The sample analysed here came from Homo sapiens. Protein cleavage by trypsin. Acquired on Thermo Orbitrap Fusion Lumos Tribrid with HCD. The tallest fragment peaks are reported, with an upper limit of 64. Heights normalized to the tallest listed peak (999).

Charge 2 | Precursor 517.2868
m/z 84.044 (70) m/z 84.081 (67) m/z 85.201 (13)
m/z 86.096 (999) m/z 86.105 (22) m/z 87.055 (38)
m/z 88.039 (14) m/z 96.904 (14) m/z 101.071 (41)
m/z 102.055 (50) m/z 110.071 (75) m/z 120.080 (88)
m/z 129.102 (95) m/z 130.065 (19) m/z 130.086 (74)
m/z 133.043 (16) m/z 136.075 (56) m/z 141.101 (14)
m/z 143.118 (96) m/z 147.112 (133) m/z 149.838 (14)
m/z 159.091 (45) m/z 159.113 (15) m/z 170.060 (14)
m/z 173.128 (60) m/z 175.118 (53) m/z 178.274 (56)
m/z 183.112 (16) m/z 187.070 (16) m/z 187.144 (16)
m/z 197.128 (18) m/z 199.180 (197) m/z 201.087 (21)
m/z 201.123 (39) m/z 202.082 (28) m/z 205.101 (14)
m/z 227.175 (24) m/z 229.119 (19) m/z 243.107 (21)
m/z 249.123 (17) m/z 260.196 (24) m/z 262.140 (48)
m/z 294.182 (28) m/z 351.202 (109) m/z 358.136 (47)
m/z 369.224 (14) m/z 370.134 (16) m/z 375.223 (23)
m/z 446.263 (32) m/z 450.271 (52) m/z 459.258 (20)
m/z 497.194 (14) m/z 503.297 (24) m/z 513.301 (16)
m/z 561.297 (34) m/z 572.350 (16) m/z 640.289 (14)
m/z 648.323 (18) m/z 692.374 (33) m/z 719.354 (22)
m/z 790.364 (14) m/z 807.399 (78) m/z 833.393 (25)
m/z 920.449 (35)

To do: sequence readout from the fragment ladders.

Since the precursor at m/z 517.2868 has charge 2+, its neutral mass is 1032.559 Da.

y fragments, read from the C-terminus, starting with one water and one proton (19.018):
y1 147.112: +128.094 = K
y2 294.182: +147.070 = F
y3 351.202: +57.020 = G
y4 450.271: +99.069 = V
y6 692.374: +242.103 = a gap consistent with N + Q
y7 807.399: +115.025 = D
Intact peptide (MH+) less the final y ion: 226.17 = a mass that would fit L/I + L/I

These singly charged ions give only part of the sequence: {226.17}D{242.103}VGFK.

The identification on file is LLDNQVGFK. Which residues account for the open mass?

The gap of 226.17 is LL, calculated 226.168.
The gap of 242.103 is NQ, calculated 242.102.
Total: 1032.560 Da calculated, 1032.559 Da from the precursor.

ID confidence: almost certain, 99%
Fragment matches:
  84.044 imm. Q-NH3
  84.081 imm. K-NH3
  86.096 imm. L/I
  87.055 imm. N
  88.039 imm. D
  101.071 imm. Q
  120.080 imm. F
  129.102 y1-H2O
  130.086 y1-NH3
  147.112 y1
  199.180 a2
  201.123 LD-CO internal
  227.175 b2
  229.119 LD internal
  243.107 NQ internal
  294.182 y2
  351.202 y3
  358.136 DNQ internal
  450.271 y4
  561.297 y5-NH3
  692.374 y6
  790.364 y7-NH3
  807.399 y7